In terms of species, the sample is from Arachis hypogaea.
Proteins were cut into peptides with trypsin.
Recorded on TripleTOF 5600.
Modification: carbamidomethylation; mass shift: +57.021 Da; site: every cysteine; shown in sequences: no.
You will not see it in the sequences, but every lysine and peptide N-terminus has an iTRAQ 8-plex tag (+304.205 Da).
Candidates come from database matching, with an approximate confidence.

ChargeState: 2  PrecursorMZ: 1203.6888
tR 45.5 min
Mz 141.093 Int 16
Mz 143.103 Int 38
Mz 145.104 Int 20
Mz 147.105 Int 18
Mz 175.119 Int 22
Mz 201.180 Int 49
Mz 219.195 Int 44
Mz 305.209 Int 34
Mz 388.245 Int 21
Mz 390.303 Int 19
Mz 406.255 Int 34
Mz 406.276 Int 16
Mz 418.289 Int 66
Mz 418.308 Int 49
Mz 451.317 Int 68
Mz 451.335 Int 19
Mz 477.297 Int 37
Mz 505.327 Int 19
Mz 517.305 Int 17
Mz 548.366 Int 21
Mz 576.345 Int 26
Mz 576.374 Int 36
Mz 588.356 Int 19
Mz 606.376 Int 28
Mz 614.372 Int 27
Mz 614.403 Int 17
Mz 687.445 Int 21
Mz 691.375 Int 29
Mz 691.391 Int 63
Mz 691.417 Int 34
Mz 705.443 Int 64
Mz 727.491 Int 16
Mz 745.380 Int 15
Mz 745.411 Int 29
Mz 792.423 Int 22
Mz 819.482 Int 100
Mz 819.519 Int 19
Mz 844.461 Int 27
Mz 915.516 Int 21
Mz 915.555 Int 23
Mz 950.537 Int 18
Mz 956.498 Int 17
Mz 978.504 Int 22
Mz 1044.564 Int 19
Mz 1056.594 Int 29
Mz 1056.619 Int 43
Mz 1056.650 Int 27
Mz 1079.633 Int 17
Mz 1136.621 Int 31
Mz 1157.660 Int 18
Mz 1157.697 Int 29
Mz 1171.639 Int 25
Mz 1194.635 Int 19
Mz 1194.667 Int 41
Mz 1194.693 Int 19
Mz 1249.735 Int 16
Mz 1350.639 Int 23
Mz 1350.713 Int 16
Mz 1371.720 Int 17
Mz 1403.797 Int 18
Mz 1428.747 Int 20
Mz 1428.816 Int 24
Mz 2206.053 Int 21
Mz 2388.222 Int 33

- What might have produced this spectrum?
  ISTVNPYGILETSIYK 0.99

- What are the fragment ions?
  intact tag = 305.209, a1 = 390.303, b1 = 418.289, y1 = 451.317, b2 = 505.327, b3-H2O = 588.356, b3 = 606.376, y2 = 614.372, b4-H2O = 687.445, b4 = 705.443, b5 = 819.482, y5 = 915.555, b8 = 1136.621, y7 = 1157.660, prec-H2O++ = 1194.693

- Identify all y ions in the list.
  y1, y2, y5 and y7.